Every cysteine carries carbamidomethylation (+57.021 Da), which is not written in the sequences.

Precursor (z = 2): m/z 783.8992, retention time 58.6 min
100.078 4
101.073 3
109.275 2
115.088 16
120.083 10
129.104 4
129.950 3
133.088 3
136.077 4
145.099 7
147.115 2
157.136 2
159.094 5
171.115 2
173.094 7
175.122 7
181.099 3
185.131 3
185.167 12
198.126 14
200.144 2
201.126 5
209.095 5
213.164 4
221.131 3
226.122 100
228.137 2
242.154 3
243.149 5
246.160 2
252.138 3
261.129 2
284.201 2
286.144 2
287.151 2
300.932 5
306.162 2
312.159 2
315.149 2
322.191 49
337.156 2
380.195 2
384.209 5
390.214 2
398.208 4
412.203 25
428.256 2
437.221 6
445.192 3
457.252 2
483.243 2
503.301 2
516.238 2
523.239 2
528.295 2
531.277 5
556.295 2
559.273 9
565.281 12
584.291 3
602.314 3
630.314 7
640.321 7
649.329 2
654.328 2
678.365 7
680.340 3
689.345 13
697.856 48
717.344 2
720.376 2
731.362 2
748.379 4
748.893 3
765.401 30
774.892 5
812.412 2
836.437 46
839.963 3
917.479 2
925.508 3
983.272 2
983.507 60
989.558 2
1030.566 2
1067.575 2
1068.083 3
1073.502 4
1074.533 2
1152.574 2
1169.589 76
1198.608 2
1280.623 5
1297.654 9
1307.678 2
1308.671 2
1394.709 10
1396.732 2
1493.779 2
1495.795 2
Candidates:
1) ATPQWFASIQDFR, 0.99
Elemental formula: C73H103N19O20
Monoisotopic mass: 1565.7627 Da
Mass error: +13.5 ppm
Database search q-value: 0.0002
Organism: Carnobacterium maltaromaticum
Observed mass: 1565.784 Da
Assignments: PQ internal = 226.122, y9 = 1169.589, y8 = 983.507, y2 = 322.191, y11++ = 697.856, y7 = 836.437, y6 = 765.401, PQW internal = 412.203, PQ-CO internal = 198.126, y11-NH3++ = 689.345, y4 = 565.281, y11 = 1394.709, immonium F = 120.083, PQWF internal = 559.273, y10 = 1297.654, PQWFA internal = 630.314, y5 = 678.365, a2 = 145.099, y1 = 175.122, b2 = 173.094, y10-H2O++ = 640.321, y3 = 437.221, SI internal = 201.126, immonium W = 159.094, y10-NH3 = 1280.623, parent-H2O++ = 774.892, y12++ = 748.379, b4 = 398.208, immonium Q = 101.073, a3 = 242.154, b5 = 584.291, b3-H2O = 252.138, QW internal = 315.149, b6 = 731.362, y10++ = 649.329, PQWFAS internal = 717.344, a5 = 556.295, b4-H2O = 380.195

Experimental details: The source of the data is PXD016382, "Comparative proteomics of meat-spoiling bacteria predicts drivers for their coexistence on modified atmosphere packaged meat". Experimental condition: material: bacterial cells; medium: meat simulation medium; time: exponential growth phase. The protease here was trypsin. Instrument used: Q Exactive HF-X. Fragmentation used: HCD.